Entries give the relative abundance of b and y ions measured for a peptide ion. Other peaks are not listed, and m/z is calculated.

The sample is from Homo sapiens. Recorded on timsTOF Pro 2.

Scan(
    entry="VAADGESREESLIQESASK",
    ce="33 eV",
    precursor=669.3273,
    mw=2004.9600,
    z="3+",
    mass_to_charge=[357.177,392.214,521.257,566.249,649.315,762.399,796.892,825.402,882.916,918.435,953.953,1044.459,1244.575],
    height=[30.5,58.2,26.0,65.0,16.9,22.0,52.0,50.3,67.2,62.2,100.0,11.9,26.0],
    label=["b(4)","y(4)","y(5)","b(11)²⁺","y(6)","y(7)","y(14)²⁺","y(15)²⁺","y(16)²⁺","y(17)²⁺","y(18)²⁺","b(10)","b(12)"]
)

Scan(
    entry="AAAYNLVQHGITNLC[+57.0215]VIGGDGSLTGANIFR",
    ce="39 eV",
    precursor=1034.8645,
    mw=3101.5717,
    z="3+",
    mass_to_charge=[322.187,491.225,518.283,549.314,604.307,604.309,620.328,620.352,632.818,677.349,677.373,689.360,703.377,733.891,738.894,778.421,813.906,818.909,863.441,891.505,919.983,948.493,978.537,982.997,1025.516,1034.518,1035.558,1063.028,1136.579,1138.600,1150.585,1163.086,1200.608,1207.607,1239.648,1250.142,1264.628,1306.684,1353.691,1377.712,1391.203,1466.775],
    height=[68.6,23.1,48.2,53.1,37.8,40.6,46.1,71.3,80.4,32.9,69.2,100.0,37.1,25.9,69.2,53.9,44.1,47.6,39.9,37.8,50.3,43.4,67.8,53.1,46.1,45.5,39.9,6.3,46.9,28.7,21.0,34.3,38.5,6.3,27.3,42.0,15.4,28.7,32.2,39.9,59.4,18.2],
    label=["y(2)","b(5)","y(10)²⁺","y(4)","y(12)²⁺","b(6)","b(12)²⁺","y(5)","y(13)²⁺","b(13)²⁺","y(6)","y(14)²⁺","b(7)","b(14)²⁺","y(15)²⁺","y(7)","b(15)²⁺","y(16)²⁺","b(16)²⁺","y(8)","b(17)²⁺","b(18)²⁺","y(9)","y(19)²⁺","b(10)","b(20)²⁺","y(10)","b(21)²⁺","y(22)²⁺","b(11)","y(11)","b(23)²⁺","y(23)²⁺","y(12)","b(12)","y(24)²⁺","y(13)","y(25)²⁺","b(13)","y(14)","b(28)²⁺","b(14)"]
)

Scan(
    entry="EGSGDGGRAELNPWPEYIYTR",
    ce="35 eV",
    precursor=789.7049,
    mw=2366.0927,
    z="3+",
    mass_to_charge=[439.230,471.240,515.233,552.314,572.255,612.806,620.781,713.821,715.377,844.420,916.375,941.473,961.481,1029.460,1047.506,1091.022,1119.532,1127.552,1143.503,1224.605,1426.635],
    height=[20.3,92.5,8.0,42.5,31.0,17.3,42.5,41.2,21.7,34.5,20.8,100.0,29.2,34.5,15.5,21.7,25.7,23.4,34.1,23.0,21.7],
    label=["y(3)","y(7)²⁺","b(11)²⁺","y(4)","b(12)²⁺","y(9)²⁺","b(13)²⁺","b(14)²⁺","y(5)","y(6)","b(10)","y(7)","y(16)²⁺","b(11)","y(18)²⁺","y(19)²⁺","y(20)²⁺","y(8)","b(12)","y(9)","b(14)"]
)

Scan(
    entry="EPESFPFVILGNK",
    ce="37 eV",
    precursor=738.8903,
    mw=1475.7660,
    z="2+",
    mass_to_charge=[227.103,318.177,431.261,544.345,590.246,643.414,790.482,887.535,933.435,1034.603,1121.635,1250.678],
    height=[29.5,43.6,39.6,28.2,26.4,35.9,23.6,100.0,33.6,10.5,29.1,20.5],
    label=["b(2)","y(3)","y(4)","y(5)","b(5)","y(6)","y(7)","y(8)","b(8)","y(9)","y(10)","y(11)"]
)